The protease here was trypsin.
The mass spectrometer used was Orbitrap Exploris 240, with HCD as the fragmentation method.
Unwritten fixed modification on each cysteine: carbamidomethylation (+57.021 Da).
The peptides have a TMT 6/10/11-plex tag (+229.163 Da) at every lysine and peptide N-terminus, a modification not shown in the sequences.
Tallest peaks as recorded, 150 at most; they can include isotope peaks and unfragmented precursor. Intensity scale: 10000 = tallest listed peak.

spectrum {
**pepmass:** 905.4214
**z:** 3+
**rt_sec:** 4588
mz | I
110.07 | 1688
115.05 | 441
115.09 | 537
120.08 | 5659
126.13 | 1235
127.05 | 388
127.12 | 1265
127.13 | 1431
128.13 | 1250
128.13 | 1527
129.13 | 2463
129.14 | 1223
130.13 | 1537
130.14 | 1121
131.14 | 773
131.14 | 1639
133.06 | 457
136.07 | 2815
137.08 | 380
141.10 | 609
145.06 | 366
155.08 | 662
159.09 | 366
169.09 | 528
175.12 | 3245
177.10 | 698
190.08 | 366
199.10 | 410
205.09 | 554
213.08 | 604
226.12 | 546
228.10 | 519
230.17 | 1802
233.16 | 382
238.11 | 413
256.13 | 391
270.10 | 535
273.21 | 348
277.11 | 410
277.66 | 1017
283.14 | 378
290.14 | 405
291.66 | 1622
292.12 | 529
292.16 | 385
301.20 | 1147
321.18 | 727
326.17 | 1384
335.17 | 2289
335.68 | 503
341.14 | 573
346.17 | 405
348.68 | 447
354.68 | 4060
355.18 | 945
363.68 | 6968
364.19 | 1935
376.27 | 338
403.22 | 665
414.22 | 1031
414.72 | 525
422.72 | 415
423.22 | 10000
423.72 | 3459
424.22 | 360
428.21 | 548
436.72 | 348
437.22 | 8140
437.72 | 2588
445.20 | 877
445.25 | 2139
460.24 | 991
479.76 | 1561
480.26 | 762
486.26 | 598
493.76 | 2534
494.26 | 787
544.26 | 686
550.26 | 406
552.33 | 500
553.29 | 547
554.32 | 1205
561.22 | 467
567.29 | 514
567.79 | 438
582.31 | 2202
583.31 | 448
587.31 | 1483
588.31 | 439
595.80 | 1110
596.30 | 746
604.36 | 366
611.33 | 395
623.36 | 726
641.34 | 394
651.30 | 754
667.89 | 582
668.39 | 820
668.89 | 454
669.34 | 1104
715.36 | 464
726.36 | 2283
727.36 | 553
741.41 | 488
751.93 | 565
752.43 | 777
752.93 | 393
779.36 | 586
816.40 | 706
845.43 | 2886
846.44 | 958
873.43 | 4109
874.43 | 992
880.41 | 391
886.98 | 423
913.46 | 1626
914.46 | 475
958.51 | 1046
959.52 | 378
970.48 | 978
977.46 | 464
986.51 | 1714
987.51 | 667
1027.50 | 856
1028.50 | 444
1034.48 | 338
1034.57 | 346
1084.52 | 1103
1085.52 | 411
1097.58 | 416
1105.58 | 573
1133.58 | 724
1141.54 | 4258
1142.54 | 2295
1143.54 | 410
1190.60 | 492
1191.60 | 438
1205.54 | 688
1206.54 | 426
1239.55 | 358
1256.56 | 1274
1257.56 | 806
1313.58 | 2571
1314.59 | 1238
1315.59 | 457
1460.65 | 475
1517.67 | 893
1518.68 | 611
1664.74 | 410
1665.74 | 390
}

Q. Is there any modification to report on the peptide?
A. Yes, the following: oxidation on M21.

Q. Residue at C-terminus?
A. Arginine, R.

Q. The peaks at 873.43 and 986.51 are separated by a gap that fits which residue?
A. Delta = 113.08; match: leucine or isoleucine (L/I) (residue mass 113.08).

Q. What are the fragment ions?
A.
175.12	y1 +R
290.14	y2 +D
403.22	y3 +L
550.26	y4 +M[+15.9949]
651.30	y5 +T
779.36	y6 +Q
880.41	y7 +T
977.46	y8 +P
1034.48	y9 +G
1205.54	y12 +GGG
445.25	b2 +TN
582.31	b3 +H
291.66	b3++
669.34	b4 +S
335.17	b4++
726.36	b5 +G
363.68	b5++
873.43	b6 +F
437.22	b6++
986.51	b7 +L
493.76	b7++
1133.58	b8 +F
567.29	b8++
1190.60	b9 +G
595.80	b9++
486.26	y4-CH4SO
587.31	y5-CH4SO
715.36	y6-CH4SO
816.40	y7-CH4SO
913.46	y8-CH4SO
970.48	y9-CH4SO
1027.50	y10-CH4SO
1084.52	y11-CH4SO
1141.54	y12-CH4SO
1256.56	y13-CH4SO
1313.58	y14-CH4SO
1460.65	y15-CH4SO
1517.67	y16-CH4SO
1664.74	y17-CH4SO
326.17	b4-H2O++
354.68	b5-H2O++
428.21	b6-H2O++
554.32	a3
641.34	a4
845.43	a6
958.51	a7
1105.58	a8
115.05	int. GG
127.05	int. SG-H2O
145.06	int. SG
155.08	int. GP
177.10	int. GF-CO
199.10	int. PT
205.09	int. GF
238.11	int. GPT-H2O
256.13	int. GPT
292.12	int. SGF
110.07	Imm-H
120.08	Imm-F
230.17	cleaved tag
126.13	reporter
127.12	reporter
127.13	reporter
128.13	reporter
128.13	reporter
129.13	reporter
129.14	reporter
130.13	reporter
130.14	reporter
131.14	reporter
131.14	reporter
292.16	b3++ M+1
335.68	b4++ M+1
355.18	b5-H2O++ M+1
364.19	b5++ M+1
437.72	b6++ M+1
494.26	b7++ M+1
567.79	b8++ M+1
583.31	b3 M+1
588.31	y5-CH4SO M+1
596.30	b9++ M+1
727.36	b5 M+1
846.44	a6 M+1
874.43	b6 M+1
914.46	y8-CH4SO M+1
959.52	a7 M+1
987.51	b7 M+1
1028.50	y10-CH4SO M+1
1085.52	y11-CH4SO M+1
1142.54	y12-CH4SO M+1
1143.54	y12-CH4SO M+2
1191.60	b9 M+1
1206.54	y12 M+1
1257.56	y13-CH4SO M+1
1314.59	y14-CH4SO M+1
1315.59	y14-CH4SO M+2
1518.68	y16-CH4SO M+1
1665.74	y17-CH4SO M+1

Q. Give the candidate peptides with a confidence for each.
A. TNHSGFLFGFGDGGGGPTQTM[+15.9949]LDR - firm, 99%

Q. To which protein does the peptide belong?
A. Alpha-mannosidase 2C1 (Man2c1, Q91W89), residues 451 to 474.

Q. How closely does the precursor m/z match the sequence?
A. The mass error is -12.3 ppm, as the calculated m/z is 905.4325.

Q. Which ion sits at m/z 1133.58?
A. m/z 1133.58 represents b8, namely the first 8 residues (TNHSGFLF), charge 1+.